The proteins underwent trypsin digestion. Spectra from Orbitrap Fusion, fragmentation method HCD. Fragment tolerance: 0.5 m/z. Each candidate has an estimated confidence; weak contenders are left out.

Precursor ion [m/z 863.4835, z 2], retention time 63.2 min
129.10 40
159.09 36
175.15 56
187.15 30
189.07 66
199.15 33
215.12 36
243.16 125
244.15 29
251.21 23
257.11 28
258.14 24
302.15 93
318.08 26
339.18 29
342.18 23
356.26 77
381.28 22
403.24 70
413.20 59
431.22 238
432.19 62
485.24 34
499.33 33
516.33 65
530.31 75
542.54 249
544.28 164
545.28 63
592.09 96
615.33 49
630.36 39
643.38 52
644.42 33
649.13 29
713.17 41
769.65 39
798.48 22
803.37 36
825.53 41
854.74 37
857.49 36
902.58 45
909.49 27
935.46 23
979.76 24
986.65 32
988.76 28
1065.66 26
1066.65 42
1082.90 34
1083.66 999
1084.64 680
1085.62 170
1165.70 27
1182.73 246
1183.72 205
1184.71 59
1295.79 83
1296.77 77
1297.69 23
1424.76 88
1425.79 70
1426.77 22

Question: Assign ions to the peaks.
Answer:
175.15,y1 +R
630.36,y5
857.49,y7 +NI
986.65,y8 +E
1083.66,y9 +P
542.54,y9++
1182.73,y10 +V
592.09,y10++
1295.79,y11 +I
1424.76,y12 +E
769.65,y13++ +L
189.07,b2 +GM
302.15,b3 +L
431.22,b4 +E
544.28,b5 +I
643.38,b6 +V
1065.66,y9-H2O
1066.65,y9-NH3
1165.70,y10-NH3
413.20,b4-H2O
516.33,a5
615.33,a6
432.19,b4 isotope
545.28,b5 isotope
1084.64,y9 isotope
1183.72,y10 isotope
1296.77,y11 isotope
1425.79,y12 isotope

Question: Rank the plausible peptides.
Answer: GMLEIVPENIKVVER
Match confidence: firm
Not ruled out: none close

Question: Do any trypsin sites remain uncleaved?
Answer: It contains 1, located after K11.

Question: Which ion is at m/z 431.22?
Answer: m/z 431.22 is due to b4, that is, the first 4 residues (GMLE), charge 1+.